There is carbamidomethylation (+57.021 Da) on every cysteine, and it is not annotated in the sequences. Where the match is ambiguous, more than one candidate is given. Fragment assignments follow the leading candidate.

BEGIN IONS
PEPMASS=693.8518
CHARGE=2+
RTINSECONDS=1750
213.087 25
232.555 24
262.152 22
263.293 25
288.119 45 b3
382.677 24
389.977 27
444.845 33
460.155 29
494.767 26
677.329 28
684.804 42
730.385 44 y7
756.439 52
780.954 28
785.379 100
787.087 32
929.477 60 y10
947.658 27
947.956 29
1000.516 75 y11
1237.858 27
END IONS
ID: SAEVAGAAAAAENVR (confidence 0.90)
Mods: none; Share of listed intensity explained: 27%; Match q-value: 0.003; Organism: Chaetomium thermophilum; Measured neutral mass: 1385.689 Da; Residues the ladder does not order: S1-E3, G6-A8, A9-R15

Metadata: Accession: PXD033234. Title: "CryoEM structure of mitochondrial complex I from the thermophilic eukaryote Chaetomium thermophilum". Derived from Thermochaetoides thermophila. Sample details: material: purified mitochondrial complex I. Proteins were subjected to digestion with trypsin. Spectra from Orbitrap Fusion Lumos, fragmentation method HCD.